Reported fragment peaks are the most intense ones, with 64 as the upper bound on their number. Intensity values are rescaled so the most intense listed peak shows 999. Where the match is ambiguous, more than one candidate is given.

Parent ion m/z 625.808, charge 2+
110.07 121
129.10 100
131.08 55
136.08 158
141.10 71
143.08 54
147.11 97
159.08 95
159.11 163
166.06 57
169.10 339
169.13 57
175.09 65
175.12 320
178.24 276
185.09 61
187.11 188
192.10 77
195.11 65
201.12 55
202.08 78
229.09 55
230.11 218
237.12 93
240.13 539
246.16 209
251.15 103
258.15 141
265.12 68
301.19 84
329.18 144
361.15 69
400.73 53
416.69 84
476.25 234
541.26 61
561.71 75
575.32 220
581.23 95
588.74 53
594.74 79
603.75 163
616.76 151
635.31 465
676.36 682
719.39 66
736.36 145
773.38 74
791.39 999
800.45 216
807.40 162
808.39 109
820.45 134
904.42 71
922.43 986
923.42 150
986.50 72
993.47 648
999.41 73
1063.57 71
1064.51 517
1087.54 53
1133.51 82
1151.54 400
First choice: VSAAMDTVTEAR
ID confidence: very high
Formula: C50H87N15O20S
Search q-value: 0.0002
Observed mass: 1249.601 Da
Order not shown by the fragments: T9-E10
Annotation: [(791.39, "y7"), (922.43, "y8"), (676.36, "y6"), (993.47, "y9"), (240.13, "b3-H2O"), (1064.51, "y10"), (1151.54, "y11"), (169.10, "b2-H2O"), (175.12, "y1"), (476.25, "y4"), (575.32, "y5"), (230.11, "int(SAA)"), (246.16, "y2"), (187.11, "b2"), (159.11, "a2"), (329.18, "b4"), (258.15, "b3"), (159.08, "int(SA)"), (301.19, "a4"), (773.38, "y7-H2O"), (904.42, "y8-H2O"), (361.15, "int(SAAM)"), (131.08, "int(SA-CO)"), (201.12, "int(TV)"), (143.08, "int(AA)")]

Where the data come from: Species sampled: Moorella thermoacetica ATCC 39073. Conditions of this sample: strain: ATCC 39073. The proteins were cleaved with trypsin. Acquisition: HCD on Orbitrap Fusion Lumos.